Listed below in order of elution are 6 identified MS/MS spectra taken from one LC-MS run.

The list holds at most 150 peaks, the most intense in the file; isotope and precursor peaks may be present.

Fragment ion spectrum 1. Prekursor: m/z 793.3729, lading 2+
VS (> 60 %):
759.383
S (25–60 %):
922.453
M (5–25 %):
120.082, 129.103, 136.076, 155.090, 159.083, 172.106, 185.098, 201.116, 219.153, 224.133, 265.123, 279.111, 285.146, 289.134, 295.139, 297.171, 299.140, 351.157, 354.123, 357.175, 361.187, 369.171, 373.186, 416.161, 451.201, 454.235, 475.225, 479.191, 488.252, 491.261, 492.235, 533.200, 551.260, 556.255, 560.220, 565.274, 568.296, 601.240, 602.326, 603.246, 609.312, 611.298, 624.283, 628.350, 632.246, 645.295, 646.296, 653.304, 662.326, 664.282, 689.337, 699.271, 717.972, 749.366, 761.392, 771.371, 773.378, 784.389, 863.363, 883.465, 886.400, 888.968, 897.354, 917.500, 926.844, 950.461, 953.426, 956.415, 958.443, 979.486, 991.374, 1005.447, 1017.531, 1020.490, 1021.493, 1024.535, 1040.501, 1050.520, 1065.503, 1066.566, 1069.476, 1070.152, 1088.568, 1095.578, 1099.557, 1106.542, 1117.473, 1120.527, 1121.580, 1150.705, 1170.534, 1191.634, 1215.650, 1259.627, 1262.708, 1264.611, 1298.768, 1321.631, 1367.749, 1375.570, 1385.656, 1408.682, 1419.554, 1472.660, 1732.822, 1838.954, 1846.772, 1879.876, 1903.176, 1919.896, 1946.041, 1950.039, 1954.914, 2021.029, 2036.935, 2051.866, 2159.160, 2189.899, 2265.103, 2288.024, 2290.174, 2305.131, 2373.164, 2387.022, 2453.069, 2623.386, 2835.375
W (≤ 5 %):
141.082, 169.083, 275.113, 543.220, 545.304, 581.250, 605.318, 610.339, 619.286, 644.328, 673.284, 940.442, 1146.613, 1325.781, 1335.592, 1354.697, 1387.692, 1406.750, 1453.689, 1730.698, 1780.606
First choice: LSGGTTM[Oxidation]YPGIADRM
Probability: 90%
Not ruled out: none in contention
Explained intensity: 21%
Peak assignments:
mz,ion
759.383,y7
922.453,y8
662.326,y6
1170.534,y10
1069.476,y9
289.134,y2-NH3
646.296,b7-H2O
136.076,imm Y
1472.660,y14
645.295,y6-NH3
357.175,internal-GIAD
1321.631,y13-CH4SO
1264.611,y12-CH4SO
644.328,y6-H2O
605.318,y5

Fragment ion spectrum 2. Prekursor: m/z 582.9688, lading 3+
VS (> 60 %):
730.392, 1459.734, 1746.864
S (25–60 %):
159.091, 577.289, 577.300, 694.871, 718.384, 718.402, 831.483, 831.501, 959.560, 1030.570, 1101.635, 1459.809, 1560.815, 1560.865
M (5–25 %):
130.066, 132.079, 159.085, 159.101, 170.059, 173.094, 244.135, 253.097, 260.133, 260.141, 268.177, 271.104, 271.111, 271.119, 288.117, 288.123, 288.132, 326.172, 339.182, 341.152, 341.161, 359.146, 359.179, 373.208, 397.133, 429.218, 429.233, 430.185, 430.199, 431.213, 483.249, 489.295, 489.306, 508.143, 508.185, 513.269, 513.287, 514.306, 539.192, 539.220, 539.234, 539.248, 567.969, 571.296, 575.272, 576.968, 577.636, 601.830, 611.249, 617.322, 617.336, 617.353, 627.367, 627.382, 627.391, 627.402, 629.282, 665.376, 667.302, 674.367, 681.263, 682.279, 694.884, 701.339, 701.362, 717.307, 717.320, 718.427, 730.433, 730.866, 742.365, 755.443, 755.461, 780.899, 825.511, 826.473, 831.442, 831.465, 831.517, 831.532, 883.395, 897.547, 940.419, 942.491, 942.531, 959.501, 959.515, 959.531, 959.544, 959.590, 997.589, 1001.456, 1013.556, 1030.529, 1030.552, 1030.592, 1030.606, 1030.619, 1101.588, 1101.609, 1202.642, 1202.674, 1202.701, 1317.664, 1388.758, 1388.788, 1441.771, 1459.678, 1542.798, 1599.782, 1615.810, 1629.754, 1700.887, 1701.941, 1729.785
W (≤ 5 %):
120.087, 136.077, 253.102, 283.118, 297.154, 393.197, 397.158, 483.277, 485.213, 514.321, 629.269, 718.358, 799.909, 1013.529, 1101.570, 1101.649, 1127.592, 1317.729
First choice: WTAADTAAQITQRKW
Probability: 99%
Not ruled out: none in contention
Explained intensity: 30%
Peak assignments:
mz,ion
730.392,y13++
718.402,y5
1560.815,y14
831.483,y6
1030.570,y8
577.289,parent-NH3+++
694.871,y12++
159.091,imm W
780.899,y14++
959.544,y7
288.132,b2
617.353,y4
260.141,a2
1202.674,y10
341.161,b3-H2O
514.306,internal-TQRK
1101.609,y9
1542.798,b14
942.531,y7-NH3
1441.771,y13-H2O
701.362,y5-NH3
717.320,b7
576.968,parent-H2O+++
601.830,y10++
288.117,internal-ADT
489.295,y3
1013.556,y8-NH3

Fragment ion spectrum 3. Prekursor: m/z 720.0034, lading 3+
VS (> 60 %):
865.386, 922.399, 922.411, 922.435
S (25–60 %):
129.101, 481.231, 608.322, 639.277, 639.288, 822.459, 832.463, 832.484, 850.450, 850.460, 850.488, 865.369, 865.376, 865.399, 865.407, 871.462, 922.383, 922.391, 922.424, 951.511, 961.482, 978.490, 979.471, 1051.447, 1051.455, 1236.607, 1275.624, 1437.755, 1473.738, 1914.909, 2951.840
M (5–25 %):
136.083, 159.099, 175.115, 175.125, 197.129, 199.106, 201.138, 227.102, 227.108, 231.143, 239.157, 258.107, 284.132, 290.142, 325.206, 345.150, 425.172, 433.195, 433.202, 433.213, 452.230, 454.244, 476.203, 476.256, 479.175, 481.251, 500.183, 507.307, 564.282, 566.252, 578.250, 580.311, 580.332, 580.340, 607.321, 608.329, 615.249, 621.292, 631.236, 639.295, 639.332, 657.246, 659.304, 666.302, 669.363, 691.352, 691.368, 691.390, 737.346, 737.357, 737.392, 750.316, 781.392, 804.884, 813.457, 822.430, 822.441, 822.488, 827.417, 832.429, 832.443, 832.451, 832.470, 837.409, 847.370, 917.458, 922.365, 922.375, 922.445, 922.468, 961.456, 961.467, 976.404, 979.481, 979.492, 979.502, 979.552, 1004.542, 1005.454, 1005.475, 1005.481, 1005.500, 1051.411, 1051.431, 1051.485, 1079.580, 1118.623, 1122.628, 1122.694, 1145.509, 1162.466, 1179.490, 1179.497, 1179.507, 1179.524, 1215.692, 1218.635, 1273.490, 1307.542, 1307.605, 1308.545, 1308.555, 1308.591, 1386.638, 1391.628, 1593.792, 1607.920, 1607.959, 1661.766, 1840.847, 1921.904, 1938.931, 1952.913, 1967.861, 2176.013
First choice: EPRAPWIEQEGPEYWDR
Probability: 90%
Not ruled out: none in contention
Explained intensity: 21%
Peak assignments:
mz,ion
922.411,y7
865.386,y6
951.511,a8
639.288,y4
1236.607,b10
1914.909,y15-NH3
1051.447,y8
961.482,b8-H2O
822.459,a7
850.460,b7
1275.624,b11-H2O
979.481,b8
608.329,internal-PRAPW
227.102,b2
481.251,b8-H2O++
1162.466,y9-NH3
832.451,b7-H2O
199.106,a2
1179.507,y9
290.142,y2
847.370,y6-H2O
750.316,y5-H2O
454.244,b4
433.195,y6++

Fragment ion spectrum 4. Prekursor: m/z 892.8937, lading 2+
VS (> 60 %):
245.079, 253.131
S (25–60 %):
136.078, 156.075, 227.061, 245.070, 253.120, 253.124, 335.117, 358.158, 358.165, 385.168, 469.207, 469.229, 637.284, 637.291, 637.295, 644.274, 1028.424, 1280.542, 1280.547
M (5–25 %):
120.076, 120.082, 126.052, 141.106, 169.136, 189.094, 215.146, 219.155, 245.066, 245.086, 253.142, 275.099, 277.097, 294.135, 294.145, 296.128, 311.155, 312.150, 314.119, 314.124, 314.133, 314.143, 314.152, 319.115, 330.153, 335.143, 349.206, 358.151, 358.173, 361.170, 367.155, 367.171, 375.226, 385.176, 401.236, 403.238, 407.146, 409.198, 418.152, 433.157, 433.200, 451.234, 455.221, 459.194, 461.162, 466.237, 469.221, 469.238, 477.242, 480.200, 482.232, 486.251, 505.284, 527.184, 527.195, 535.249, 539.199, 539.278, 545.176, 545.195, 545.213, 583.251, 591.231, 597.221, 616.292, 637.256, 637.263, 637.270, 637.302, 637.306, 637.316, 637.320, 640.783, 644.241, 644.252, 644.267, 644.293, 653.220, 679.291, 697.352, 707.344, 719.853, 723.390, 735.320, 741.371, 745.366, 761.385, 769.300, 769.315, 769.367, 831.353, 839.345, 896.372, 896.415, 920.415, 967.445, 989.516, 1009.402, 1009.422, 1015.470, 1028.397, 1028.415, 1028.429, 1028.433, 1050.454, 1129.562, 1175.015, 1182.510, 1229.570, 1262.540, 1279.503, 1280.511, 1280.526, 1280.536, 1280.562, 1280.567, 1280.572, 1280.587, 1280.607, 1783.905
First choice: EDLFPDTAGCVPATDPH
Probability: 99%
Not ruled out: none in contention
Explained intensity: 18%
Peak assignments:
mz,ion
253.131,y2
245.079,b2
358.158,b3
637.295,y6
156.075,y1
469.207,y4
120.082,imm F
1050.454,y11-H2O
1280.562,y13
1262.540,y13-H2O
967.445,y10
896.415,y9
640.783,y13++
583.251,y12-H2O++

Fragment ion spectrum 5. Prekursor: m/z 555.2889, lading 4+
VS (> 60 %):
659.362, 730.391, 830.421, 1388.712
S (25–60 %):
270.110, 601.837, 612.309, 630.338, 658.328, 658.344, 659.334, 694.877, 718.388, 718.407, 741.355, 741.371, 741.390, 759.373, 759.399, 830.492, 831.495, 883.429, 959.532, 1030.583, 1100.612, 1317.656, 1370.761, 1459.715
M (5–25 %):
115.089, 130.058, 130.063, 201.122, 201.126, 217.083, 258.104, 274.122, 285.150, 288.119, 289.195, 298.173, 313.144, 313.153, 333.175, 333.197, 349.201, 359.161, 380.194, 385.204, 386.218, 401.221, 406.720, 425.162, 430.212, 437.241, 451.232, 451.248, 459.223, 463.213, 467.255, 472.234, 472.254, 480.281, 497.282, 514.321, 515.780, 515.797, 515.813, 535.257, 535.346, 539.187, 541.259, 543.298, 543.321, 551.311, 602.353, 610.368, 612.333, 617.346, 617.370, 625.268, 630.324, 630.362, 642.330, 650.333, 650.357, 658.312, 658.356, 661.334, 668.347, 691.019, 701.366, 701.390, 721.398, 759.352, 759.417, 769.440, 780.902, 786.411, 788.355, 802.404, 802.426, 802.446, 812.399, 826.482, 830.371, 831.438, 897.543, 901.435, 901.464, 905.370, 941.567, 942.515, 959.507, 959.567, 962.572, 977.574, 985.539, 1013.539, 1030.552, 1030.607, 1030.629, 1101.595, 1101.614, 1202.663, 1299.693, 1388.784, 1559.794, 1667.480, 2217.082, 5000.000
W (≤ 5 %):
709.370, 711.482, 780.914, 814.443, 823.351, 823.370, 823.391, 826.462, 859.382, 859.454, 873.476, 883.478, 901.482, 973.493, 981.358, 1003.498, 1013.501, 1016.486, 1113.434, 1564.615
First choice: DLRSWTAADTAAQITQRKW
Probability: 99%
Not ruled out: none in contention
Explained intensity: 45%
Peak assignments:
mz,ion
830.421,b7
1388.712,y12
730.391,y13++
659.362,y11++
759.373,b6
694.877,y12++
959.532,y7
601.837,y10++
718.407,y5
658.328,b5
741.371,b6-H2O
659.334,b5 13C
1030.583,y8
630.338,a5
270.110,internal-ADT-H2O
883.429,b8-H2O
451.232,b8++
515.797,y8++
288.119,internal-ADT
1202.663,y10
380.194,b6++
1101.595,y9
701.366,y5-NH3
551.311,y9++
201.122,a2
650.333,y11-H2O++
617.346,y4
1013.539,y8-NH3
802.426,a7
812.399,b7-H2O
386.218,internal-TQR
942.515,y7-NH3
217.083,internal-DT
472.254,b4
901.464,b8
1299.693,y11-H2O
430.212,internal-WTAA
333.197,y2
274.122,internal-SW
480.281,y7++
1016.486,b9
780.914,y14++

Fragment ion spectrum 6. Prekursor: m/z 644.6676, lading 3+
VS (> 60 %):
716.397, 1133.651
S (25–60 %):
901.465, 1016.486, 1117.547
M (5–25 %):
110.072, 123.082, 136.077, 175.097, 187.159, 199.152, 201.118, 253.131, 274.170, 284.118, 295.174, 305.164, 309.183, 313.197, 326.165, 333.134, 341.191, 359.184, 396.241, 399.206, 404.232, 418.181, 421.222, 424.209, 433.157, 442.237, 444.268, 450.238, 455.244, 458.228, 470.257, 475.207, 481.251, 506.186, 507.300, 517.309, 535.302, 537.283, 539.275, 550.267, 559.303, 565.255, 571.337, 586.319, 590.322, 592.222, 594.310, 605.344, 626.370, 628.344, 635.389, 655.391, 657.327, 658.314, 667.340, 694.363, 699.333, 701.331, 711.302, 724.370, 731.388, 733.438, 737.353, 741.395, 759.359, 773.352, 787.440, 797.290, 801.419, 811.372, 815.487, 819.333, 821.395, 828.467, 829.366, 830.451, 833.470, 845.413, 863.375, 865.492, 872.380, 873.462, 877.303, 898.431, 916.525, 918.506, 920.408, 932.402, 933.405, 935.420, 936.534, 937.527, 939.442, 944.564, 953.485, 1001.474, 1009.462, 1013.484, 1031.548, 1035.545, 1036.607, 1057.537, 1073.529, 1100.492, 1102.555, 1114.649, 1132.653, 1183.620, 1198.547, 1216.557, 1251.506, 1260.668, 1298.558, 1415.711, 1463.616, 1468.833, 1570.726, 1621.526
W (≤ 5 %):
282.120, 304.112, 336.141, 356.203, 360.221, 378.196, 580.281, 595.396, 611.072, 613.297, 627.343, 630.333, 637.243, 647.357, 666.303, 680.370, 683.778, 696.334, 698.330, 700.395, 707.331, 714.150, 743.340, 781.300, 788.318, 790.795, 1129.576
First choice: DLRSWTAADTVAQITQR
Probability: 90%
Not ruled out: none in contention
Explained intensity: 20%
Peak assignments:
mz,ion
716.397,y6
1016.486,b9
1117.547,b10
901.465,b8
916.525,y8
815.487,y7
628.344,y5-NH3
1031.548,y9
550.267,b10-H2O++
517.309,y4
1100.492,b10-NH3
404.232,y3
873.462,a8
699.333,b13-H2O++
1415.711,b13
442.237,b8-H2O++

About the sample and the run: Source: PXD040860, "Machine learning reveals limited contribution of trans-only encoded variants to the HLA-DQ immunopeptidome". The sample under study is from Homo sapiens. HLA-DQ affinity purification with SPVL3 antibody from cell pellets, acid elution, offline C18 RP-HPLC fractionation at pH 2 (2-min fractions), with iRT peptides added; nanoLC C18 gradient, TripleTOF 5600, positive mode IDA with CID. The sample: run type: fraction series; strain: IHW09052; material: HLA-homozygous B lymphoblastoid cells; medium: RPMI with 15% fetal bovine serum and sodium pyruvate; extract: HLA-DQ-bound peptides (SPVL3 antibody affinity eluate); fraction: RP-HPLC fraction 22. The spectra come from peptides that were not subjected to protease digestion. What were the spectra measured on? TripleTOF 5600.